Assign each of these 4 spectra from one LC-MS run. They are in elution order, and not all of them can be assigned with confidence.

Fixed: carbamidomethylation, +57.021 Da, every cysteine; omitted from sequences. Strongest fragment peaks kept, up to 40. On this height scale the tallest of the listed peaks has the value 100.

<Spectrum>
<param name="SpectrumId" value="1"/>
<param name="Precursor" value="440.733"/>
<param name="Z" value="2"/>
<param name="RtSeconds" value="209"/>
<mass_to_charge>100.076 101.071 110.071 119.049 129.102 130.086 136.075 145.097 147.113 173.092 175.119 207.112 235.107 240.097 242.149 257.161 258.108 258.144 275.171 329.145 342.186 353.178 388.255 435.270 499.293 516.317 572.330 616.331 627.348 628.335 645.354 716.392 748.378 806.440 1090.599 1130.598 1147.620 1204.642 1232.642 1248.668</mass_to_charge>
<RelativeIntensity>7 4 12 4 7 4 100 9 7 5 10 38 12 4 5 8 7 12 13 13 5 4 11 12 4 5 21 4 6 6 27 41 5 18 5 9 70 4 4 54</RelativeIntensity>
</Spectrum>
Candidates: no peptide assigned

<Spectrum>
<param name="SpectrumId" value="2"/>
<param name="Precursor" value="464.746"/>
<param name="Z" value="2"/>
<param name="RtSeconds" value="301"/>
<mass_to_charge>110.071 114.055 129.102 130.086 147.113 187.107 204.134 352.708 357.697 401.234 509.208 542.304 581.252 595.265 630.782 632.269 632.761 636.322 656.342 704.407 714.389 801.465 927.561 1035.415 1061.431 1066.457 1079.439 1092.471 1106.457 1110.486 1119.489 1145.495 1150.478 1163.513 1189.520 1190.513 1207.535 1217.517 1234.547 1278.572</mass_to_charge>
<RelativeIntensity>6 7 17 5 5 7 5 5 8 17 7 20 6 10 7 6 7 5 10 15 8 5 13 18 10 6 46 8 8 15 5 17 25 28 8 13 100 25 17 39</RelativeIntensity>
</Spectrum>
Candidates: no reliable match

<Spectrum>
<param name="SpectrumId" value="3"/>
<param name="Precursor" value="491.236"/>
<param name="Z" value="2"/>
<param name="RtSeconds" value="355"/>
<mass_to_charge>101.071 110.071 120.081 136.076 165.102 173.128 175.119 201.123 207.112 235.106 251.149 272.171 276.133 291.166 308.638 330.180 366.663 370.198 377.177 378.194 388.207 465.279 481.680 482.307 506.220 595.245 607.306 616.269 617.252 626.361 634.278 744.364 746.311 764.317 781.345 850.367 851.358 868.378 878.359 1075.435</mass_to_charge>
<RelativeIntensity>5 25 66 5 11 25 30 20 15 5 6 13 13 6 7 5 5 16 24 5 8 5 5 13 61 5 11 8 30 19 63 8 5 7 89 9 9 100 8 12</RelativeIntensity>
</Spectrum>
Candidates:
- LSFQESDR [confident]
Modified residues: none; Calculated mass: 980.4563 Da; Share of listed intensity explained: 76%; Stretches of unproven order: S6-D7
Interpreted peaks: 175.119 = y_1, 377.177 = y_3, 506.220 = y_4, 634.278 = y_5, 781.345 = y_6, 868.378 = y_7, 201.123 = b_2, 616.269 = y_5-18, 617.252 = y_5-17, 308.638 = y_5-18^2+, 764.317 = y_6-17, 850.367 = y_7-18, 851.358 = y_7-17, 330.180 = b_3-18, 173.128 = a_2, 207.112 = int SF-28, 235.106 = int SF, 276.133 = int FQ, 101.071 = imm(Q), 120.081 = imm(F)

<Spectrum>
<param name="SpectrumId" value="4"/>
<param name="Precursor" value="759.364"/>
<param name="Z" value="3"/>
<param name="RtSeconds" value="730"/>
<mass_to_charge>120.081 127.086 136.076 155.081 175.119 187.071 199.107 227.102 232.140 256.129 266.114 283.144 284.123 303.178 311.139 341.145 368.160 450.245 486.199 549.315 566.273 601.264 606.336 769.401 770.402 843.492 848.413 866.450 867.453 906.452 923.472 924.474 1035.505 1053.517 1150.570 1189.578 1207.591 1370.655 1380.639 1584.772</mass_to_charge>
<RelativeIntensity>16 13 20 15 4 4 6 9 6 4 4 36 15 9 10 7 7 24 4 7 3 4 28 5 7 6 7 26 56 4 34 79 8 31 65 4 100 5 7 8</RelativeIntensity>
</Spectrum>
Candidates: not identified

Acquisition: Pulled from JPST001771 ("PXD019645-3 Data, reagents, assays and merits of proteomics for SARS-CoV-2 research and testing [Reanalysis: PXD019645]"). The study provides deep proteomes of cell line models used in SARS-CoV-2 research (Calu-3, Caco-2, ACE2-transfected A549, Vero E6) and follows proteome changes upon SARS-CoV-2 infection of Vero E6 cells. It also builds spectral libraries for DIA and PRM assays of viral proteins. Sample conditions: material: cells. Digestion: trypsin. Instrument for these spectra: Orbitrap Fusion Lumos.